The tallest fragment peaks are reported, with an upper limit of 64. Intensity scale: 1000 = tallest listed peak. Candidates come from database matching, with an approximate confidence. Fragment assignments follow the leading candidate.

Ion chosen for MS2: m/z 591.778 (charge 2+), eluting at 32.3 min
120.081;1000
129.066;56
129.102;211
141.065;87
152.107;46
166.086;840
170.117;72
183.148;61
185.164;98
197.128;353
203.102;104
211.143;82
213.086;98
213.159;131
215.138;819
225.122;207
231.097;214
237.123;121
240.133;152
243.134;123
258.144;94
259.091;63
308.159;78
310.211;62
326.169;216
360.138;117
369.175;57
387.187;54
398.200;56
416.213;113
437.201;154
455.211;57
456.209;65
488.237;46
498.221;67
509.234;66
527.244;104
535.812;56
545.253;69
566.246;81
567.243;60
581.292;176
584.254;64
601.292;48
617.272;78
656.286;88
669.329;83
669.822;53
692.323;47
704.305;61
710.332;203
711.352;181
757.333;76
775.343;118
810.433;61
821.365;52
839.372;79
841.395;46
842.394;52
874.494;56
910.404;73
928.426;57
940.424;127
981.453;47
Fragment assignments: y1 +F = 166.086 | y2 +A = 237.123 | y5 +KES = 581.292 | y6 +E = 710.332 | y7 +E = 839.372 | y8 +T = 940.424 | b2 +EL = 243.134 | b9²⁺ = 509.234 | y6-H2O = 692.323 | y7-H2O = 821.365 | b2-H2O = 225.122 | b3-H2O = 326.169 | b4-H2O = 455.211 | b5-H2O = 584.254 | b7-H2O = 841.395 | b8-H2O = 928.426 | a2 = 215.138 | int(TE-CO) = 203.102 | int(TE-H2O) = 213.086 | int(TE) = 231.097 | int(EK-H2O) = 240.133 | int(EK) = 258.144 | int(EE) = 259.091 | int(TEE) = 360.138 | int(EEK-H2O) = 369.175 | int(EEK) = 387.187 | int(KESA) = 416.213 | int(TEEK) = 488.237 | imm(F) = 120.081
Match: ELTEEKESAF
P(correct): 99%
Modified residues: none
Molecular formula: C51H79N11O21
Intensity explained: 63%
Source protein: Malate dehydrogenase, cytoplasmic (MDH1, P40925)
Protein positions: 319-328
Protein's organism: Homo sapiens
Neutral mass: 1181.541 Da
Residues whose order the peaks leave open: E1-L2, K6-S8

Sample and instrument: The sample material stems from Homo sapiens. The method of fragmentation was HCD.